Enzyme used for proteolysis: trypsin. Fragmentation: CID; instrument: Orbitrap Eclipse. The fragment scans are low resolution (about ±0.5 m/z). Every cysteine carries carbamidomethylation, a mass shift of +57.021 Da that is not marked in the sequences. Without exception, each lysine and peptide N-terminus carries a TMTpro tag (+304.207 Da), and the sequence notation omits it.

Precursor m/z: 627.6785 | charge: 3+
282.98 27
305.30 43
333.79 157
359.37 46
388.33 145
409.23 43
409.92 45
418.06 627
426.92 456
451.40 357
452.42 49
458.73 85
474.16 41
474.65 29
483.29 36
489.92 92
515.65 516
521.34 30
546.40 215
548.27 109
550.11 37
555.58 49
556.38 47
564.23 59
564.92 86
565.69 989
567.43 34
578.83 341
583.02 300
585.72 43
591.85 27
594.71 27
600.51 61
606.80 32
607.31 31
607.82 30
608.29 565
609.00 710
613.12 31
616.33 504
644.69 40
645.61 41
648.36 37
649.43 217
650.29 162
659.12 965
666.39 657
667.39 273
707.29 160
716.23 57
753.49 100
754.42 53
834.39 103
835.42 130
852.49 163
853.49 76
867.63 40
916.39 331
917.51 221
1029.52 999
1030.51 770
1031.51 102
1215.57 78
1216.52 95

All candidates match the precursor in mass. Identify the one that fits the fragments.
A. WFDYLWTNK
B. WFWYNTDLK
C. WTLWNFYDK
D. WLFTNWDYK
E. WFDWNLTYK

A = WFDYLWTNK. Matching the b and y ions to the spectrum gives 13 for A, 3 for B, 3 for C, 6 for D and 3 for E.

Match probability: 99%
Identified fragments: {"y(3)++": 333.79, "y(4)++": 426.92, "y(1)": 451.40, "y(1) iso1": 452.42, "b(4)++": 458.73, "y(5)++": 483.29, "b(5)++": 515.65, "y(2)-NH3": 548.27, "y(6)++": 564.92, "b(6)++": 608.29, "y(3)-H2O": 648.36, "y(3)-NH3": 649.43, "b(7)++": 659.12, "y(3)": 666.39, "y(3) iso1": 667.39, "b(8)-H2O++ or b(8)-NH3++": 707.29, "b(3)": 753.49, "b(3) iso1": 754.42, "y(4)-NH3": 835.42, "y(4)": 852.49, "y(4) iso1": 853.49, "b(4)": 916.39, "b(4) iso1": 917.51, "b(5)": 1029.52, "b(5) iso1": 1030.51, "b(6)": 1215.57}